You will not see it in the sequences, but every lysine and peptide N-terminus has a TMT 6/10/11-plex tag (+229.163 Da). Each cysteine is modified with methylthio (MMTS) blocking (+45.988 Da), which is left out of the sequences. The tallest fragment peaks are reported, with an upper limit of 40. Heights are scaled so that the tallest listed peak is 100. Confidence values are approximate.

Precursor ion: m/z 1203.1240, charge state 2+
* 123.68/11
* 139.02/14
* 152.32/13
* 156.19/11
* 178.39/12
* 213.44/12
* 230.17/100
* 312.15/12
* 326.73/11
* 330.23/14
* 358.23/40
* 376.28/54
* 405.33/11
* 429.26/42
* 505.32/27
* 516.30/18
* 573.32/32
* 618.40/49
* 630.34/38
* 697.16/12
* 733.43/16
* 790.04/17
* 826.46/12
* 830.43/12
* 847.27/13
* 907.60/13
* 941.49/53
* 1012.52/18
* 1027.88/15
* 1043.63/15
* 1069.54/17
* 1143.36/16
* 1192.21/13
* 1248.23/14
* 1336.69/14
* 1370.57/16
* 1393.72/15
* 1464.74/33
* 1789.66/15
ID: QASGGPVDAGPSYQQDLEK
Estimated confidence: confident, 99%
Error: +2.4 ppm | Intensity explained: 70% | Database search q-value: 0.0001 | Observed mass: 2404.233 Da | Order taken from the database: P6-V7, P11-Q15
Fragment assignments: whole tag at 230.17, y1 at 376.28, b8 at 941.49, y3 at 618.40, b2 at 429.26, b1 at 358.23, b5 at 630.34, y11 at 1464.74, b4 at 573.32, y2 at 505.32, b9 at 1012.52, b3 at 516.30, b10 at 1069.54, y4 at 733.43, y10 at 1393.72, y9 at 1336.69, a1 at 330.23, internal-PVD at 312.15, b7 at 826.46

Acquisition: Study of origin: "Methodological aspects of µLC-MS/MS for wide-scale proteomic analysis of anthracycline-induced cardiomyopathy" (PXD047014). The sample was sourced from Oryctolagus cuniculus. The study tests whether microflow LC-MS/MS can replace nanoflow LC-MS/MS for deep TMT-based proteomics, applied to rabbit left ventricular myocardium from severe daunorubicin-induced cardiomyopathy. Three daunorubicin-treated and three saline control rabbits were TMT-labelled, pooled, and analysed after 1D or 2D (high-pH fractionation) separation. Protein cleavage by trypsin. Spectra were acquired by HCD fragmentation; the instrument was Q Exactive.